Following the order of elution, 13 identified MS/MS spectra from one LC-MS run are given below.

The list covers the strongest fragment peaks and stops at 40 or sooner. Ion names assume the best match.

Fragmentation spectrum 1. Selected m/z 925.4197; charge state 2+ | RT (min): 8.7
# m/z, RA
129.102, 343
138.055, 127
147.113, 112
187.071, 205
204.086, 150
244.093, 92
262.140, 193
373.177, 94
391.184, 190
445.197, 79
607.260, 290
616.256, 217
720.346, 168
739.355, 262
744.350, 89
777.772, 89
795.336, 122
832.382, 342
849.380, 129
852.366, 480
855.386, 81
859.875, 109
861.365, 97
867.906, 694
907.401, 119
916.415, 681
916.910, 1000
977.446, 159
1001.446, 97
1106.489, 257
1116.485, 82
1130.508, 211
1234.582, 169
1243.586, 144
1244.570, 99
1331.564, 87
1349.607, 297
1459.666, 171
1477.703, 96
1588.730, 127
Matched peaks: 147.113: y1; 262.140: y2; 391.184: y3; 607.260: y5; 720.346: y6; 849.380: y7; 977.446: y8; 1106.489: y9; 1234.582: y10; 1349.607: y11; 1477.703: y12; 739.355: y12 2+; 832.382: y14 2+; 867.906: y15 2+; 187.071: b2; 244.093: b3; 616.256: b6; 744.350: b7; 1001.446: b9; 1130.508: b10; 1243.586: b11; 1459.666: b13; 852.366: b15 2+; 129.102: y1-H2O; 373.177: y3-H2O; 1588.730: y13-H2O; 855.386: b8-H2O; 916.415: precursor-H2O 2+; 916.910: precursor-NH3 2+
Best candidate: DAGEKDKEQELSEEDK - very high

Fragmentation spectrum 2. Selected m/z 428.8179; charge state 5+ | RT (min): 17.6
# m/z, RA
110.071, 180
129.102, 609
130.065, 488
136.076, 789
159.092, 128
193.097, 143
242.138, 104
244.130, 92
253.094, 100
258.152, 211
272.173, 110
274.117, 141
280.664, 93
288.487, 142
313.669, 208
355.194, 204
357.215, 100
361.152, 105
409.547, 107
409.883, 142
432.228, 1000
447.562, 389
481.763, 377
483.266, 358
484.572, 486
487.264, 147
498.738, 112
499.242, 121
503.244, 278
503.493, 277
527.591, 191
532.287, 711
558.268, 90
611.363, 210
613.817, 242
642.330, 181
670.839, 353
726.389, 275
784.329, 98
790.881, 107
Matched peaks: 272.173: y2; 483.266: y4; 242.138: y4 2+; 611.363: y5; 726.389: y6; 432.228: y7 2+; 288.487: y7 3+; 481.763: y8 2+; 532.287: y9 2+; 355.194: y9 3+; 613.817: y10 2+; 409.547: y10 3+; 642.330: y11 2+; 670.839: y12 2+; 447.562: y12 3+; 357.215: b3; 790.881: y14-NH3 2+; 244.130: internal KD; 253.094: internal HD; 558.268: internal KDWQ; 110.071: imm. H; 136.076: imm. Y; 159.092: imm. W; 409.883: y10 3+ M+1
Best candidate: LKDWQEGGYTVHDKPNPR - very high

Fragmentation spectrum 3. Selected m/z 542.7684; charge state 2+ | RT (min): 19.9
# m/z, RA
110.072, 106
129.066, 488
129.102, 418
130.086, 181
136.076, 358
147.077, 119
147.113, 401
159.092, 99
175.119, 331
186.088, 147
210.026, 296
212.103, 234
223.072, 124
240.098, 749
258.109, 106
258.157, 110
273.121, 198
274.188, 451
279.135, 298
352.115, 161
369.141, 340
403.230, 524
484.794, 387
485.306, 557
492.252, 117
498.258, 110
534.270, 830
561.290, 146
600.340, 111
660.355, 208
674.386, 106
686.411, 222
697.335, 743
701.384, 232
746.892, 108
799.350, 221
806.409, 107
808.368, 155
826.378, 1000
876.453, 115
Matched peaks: 147.113: y1; 485.306: y4; 600.340: y5; 701.384: y6; 129.102: y1-H2O; 130.086: y1-NH3
Best candidate: (-17.03)-QSGQTDPLQK - high

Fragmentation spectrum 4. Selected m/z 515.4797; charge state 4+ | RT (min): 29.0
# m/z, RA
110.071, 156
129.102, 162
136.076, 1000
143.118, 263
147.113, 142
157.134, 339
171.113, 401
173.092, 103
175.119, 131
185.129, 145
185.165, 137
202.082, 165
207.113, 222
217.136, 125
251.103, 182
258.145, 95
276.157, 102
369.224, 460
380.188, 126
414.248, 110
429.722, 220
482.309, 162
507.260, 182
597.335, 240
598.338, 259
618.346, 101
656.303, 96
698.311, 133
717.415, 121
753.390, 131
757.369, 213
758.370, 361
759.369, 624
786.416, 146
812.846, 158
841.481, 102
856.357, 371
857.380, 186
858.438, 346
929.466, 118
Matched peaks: 147.113: y1; 276.157: y2; 656.303: y5; 698.311: y11 2+; 812.846: y13 2+; 856.357: y14 2+; 185.129: b2; 129.102: y1-H2O; 258.145: y2-H2O; 157.134: a2; 110.071: imm. H; 136.076: imm. Y
Best candidate: LAYSNDGEHWMVHQDEK - high

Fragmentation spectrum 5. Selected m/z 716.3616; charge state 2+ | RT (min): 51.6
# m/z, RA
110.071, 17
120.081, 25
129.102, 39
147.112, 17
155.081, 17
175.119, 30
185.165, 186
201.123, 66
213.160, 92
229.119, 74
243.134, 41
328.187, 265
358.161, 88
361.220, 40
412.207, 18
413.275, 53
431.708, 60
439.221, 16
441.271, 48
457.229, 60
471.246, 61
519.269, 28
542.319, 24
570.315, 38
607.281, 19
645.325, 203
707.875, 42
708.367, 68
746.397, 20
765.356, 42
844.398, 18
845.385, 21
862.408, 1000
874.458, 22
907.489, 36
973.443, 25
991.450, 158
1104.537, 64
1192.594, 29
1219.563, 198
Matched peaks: 175.119: y1; 519.269: y4; 746.397: y6; 874.458: y7; 1192.594: y11; 645.325: y12 2+; 120.081: imm. F
Best candidate: AAPGGGFQNIAC(+57.02)LR - high

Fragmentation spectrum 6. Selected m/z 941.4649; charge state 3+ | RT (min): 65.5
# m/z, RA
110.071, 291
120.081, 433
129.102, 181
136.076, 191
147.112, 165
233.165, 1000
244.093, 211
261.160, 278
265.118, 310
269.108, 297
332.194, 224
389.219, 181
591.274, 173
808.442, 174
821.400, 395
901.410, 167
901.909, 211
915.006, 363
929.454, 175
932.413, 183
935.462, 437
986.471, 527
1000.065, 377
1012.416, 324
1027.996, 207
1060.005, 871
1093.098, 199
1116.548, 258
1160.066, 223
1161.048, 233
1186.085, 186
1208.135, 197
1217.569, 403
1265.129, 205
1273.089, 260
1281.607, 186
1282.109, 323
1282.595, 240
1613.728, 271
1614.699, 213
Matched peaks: 147.112: y1; 332.194: y3; 821.400: y14 2+; 901.410: y15 2+; 986.471: y17 2+; 1060.005: y18 2+; 1116.548: y19 2+; 1160.066: y20 2+; 1217.569: y21 2+; 1281.607: y22 2+; 261.160: b2; 389.219: b3; 591.274: b5; 129.102: y1-H2O; 1273.089: y22-NH3 2+; 233.165: a2; 935.462: precursor-H2O 3+; 244.093: internal QD; 110.071: imm. H; 120.081: imm. F; 901.909: y15 2+ M+1; 1282.109: y22 2+ M+1
Best candidate: FIQDSIFGLC(+57.02)PHM(+15.99)TEDNKDLIQGK - high

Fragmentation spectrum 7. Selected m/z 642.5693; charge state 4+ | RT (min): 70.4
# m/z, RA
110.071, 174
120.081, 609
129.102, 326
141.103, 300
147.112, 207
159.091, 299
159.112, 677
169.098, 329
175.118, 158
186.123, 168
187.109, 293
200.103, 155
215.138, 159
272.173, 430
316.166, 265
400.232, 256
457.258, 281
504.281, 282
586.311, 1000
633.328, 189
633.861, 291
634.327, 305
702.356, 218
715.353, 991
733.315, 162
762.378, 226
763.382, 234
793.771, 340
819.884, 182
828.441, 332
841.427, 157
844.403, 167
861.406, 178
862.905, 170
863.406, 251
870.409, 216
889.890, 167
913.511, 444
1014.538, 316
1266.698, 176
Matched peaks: 175.118: y1; 272.173: y2; 400.232: y3; 586.311: y4; 715.353: y5; 828.441: y6; 169.098: b2; 316.166: b3; 702.356: b6; 819.884: b15 2+; 870.409: b16 2+; 861.406: b16-H2O 2+; 141.103: a2; 215.138: internal TL; 110.071: imm. H; 120.081: imm. F; 159.091: imm. W
Best candidate: APFLC(+57.02)LPEAHKDMGATLEWQPR - high

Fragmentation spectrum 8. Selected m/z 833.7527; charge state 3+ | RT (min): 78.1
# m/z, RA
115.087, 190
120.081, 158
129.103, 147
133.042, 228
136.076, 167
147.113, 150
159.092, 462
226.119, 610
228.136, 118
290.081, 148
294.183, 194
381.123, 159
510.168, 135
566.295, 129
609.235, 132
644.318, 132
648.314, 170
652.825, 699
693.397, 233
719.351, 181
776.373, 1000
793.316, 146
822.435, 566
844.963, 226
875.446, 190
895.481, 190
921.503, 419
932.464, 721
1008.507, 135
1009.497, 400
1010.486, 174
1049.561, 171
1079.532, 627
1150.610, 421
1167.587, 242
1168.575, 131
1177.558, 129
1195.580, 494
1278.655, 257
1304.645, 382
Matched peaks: 147.113: y1; 294.183: y2; 693.397: y7; 822.435: y8; 921.503: y9; 1049.561: y10; 1150.610: y11; 844.963: y16 2+; 895.481: y17 2+; 381.123: b3; 510.168: b4; 609.235: b5; 129.103: y1-H2O; 793.316: b7-H2O; 120.081: imm. F; 133.042: imm. C(cam); 136.076: imm. Y
Best candidate: GYC(+57.02)EVTTPTLVQTQVEGGATLFK - very high

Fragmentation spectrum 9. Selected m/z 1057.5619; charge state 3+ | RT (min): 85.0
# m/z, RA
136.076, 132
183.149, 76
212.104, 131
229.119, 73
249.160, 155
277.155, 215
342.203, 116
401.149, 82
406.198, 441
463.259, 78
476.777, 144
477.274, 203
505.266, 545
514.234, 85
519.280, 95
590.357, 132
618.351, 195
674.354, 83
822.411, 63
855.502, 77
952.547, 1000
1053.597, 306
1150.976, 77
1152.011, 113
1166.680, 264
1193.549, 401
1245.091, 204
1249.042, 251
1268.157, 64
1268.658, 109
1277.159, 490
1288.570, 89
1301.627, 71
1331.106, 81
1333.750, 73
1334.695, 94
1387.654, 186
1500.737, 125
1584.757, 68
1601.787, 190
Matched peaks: 855.502: y8; 952.547: y9; 476.777: y9 2+; 1053.597: y10; 1166.680: y11; 1277.159: y24 2+; 277.155: b2; 406.198: b3; 505.266: b4; 618.351: b5; 1268.157: y24-H2O 2+; 1268.658: y24-NH3 2+; 249.160: a2; 477.274: a4; 590.357: a5; 229.119: internal EV; 342.203: internal LEV; 136.076: imm. Y
Best candidate: YLEVIPFSDIKDEAGNNVLTPPEAIQLGK - high

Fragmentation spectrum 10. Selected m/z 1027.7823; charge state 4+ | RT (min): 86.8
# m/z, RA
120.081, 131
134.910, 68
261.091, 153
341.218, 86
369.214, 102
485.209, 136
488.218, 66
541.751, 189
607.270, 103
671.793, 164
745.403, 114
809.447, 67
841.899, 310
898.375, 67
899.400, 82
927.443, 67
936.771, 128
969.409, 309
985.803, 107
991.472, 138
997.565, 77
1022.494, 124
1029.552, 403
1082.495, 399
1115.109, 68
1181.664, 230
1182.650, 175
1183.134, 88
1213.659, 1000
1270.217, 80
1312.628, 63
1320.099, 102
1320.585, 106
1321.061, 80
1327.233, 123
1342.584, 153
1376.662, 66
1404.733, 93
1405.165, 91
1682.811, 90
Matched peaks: 745.403: y6; 1029.552: y17 2+; 1213.659: y21 2+; 809.447: y21 3+; 1270.217: y22 2+; 1327.233: y23 2+; 898.375: b8; 969.409: b9; 485.209: b9 2+; 1082.495: b10; 541.751: b10 2+; 607.270: b11 2+; 1342.584: b12; 671.793: b12 2+; 841.899: b15 2+; 997.565: y17-CH4SO 2+; 1181.664: y21-CH4SO 2+; 261.091: internal ME; 341.218: internal LNL; 369.214: internal LPTG; 488.218: internal MELN
Best candidate: HLEGMSDQAIMELNLPTGIPIVYELDQNLKPTKPM(+15.99)R - high

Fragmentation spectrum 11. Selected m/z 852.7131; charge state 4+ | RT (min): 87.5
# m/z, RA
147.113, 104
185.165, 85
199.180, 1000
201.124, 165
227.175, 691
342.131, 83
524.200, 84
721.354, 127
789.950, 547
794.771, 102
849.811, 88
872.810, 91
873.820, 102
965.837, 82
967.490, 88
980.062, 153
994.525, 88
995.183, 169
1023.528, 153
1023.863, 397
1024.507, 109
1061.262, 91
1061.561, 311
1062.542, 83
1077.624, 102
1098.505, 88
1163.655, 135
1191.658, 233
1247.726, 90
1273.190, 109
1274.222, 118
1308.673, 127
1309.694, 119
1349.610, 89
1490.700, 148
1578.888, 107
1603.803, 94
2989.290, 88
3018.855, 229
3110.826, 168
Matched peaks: 147.113: y1; 1247.726: y11; 1578.888: y14; 789.950: y14 2+; 980.062: y18 2+; 1191.658: y23 2+; 794.771: y23 3+; 872.810: y25 3+; 994.525: y28 3+; 1023.528: y29 3+; 227.175: b2; 1273.190: b25 2+; 199.180: a2; 201.124: internal IS; 1023.863: y29 3+ M+1
Best candidate: LIISSDYAYGATGHPGIIPPHATLVFDVELLK - high

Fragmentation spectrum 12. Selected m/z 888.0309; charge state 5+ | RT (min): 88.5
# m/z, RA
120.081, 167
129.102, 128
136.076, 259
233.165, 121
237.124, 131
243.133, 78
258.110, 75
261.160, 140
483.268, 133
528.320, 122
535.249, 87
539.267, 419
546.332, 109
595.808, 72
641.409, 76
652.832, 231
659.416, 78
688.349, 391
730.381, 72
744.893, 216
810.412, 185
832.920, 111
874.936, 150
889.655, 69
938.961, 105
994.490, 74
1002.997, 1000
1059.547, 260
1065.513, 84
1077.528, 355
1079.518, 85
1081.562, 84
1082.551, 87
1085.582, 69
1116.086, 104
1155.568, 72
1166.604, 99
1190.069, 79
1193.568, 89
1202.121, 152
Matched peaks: 483.268: y4; 1077.528: y9; 539.267: y9 2+; 595.808: y10 2+; 652.832: y11 2+; 688.349: y12 2+; 744.893: y13 2+; 810.412: y14 2+; 874.936: y15 2+; 938.961: y16 2+; 535.249: b5; 1155.568: b20 2+; 730.381: b7-NH3; 1190.069: b21-H2O 2+; 237.124: a2; 258.110: internal QE; 120.081: imm. F; 136.076: imm. Y
Best candidate: TYGNVLVLDGVIQC(+57.02)TERDEFSYQEMIANLPLC(+57.02)SHPNPR - high

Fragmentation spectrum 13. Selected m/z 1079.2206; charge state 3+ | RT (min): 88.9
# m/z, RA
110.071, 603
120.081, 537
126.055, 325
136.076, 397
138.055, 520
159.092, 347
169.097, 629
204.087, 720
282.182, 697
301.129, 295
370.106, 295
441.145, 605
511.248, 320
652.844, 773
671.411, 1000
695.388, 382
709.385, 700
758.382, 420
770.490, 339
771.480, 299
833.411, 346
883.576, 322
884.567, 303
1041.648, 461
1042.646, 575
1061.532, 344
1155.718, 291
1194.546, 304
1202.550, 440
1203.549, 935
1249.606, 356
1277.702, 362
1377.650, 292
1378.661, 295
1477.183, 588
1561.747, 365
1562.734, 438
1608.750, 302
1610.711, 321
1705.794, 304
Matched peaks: 1249.606: y10; 1377.650: y11; 1561.747: y13; 1705.794: y15; 301.129: b2; 511.248: b8 2+; 652.844: b11 2+; 709.385: b12 2+; 110.071: imm. H; 136.076: imm. Y; 1378.661: y11 M+1
Best candidate: HYLDQLNHILGILGSPSQEDLNC(+57.02)IINMK - high

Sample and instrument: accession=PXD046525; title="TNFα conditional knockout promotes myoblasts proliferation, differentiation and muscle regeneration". The sample is from Mus musculus. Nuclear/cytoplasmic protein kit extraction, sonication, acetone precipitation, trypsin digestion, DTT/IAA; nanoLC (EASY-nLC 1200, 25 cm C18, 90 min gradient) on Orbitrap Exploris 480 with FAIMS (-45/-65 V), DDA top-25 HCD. Recorded for this sample: material: primary myoblasts; genotype: floxed control (Tnf flox); time: 2 days differentiation; extract: cytoplasmic protein fraction. The proteins had been digested by trypsin. Instrument: Orbitrap Exploris 480; fragmentation: HCD.